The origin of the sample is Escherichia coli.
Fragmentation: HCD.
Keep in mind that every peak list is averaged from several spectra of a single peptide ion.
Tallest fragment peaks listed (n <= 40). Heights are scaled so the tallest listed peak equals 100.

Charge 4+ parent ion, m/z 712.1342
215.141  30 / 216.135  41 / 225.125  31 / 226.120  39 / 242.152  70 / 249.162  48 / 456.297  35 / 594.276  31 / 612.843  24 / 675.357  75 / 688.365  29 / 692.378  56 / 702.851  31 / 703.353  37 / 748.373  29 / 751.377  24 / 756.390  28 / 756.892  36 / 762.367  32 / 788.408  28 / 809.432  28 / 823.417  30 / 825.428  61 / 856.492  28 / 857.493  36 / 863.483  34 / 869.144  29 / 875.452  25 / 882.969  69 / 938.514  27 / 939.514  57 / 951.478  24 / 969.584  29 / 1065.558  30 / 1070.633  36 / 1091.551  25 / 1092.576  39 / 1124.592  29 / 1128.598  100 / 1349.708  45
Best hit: LQKLPHFEQLVYPQWLHDLQQGK, likely, 75%; LQKLPHFEQLVYPQWLHN(deam)LQQGK, long shot, 15%
Annotation, assuming the first:
mz,ion
688.365,y6
825.428,y7
938.514,y8
1124.592,y9
1349.708,y11
675.357,y11^2+
756.892,y12^2+
788.408,y19^3+
242.152,b2
748.373,y12-NH3^2+
225.125,b2-NH3
1128.598,b18-NH3^2+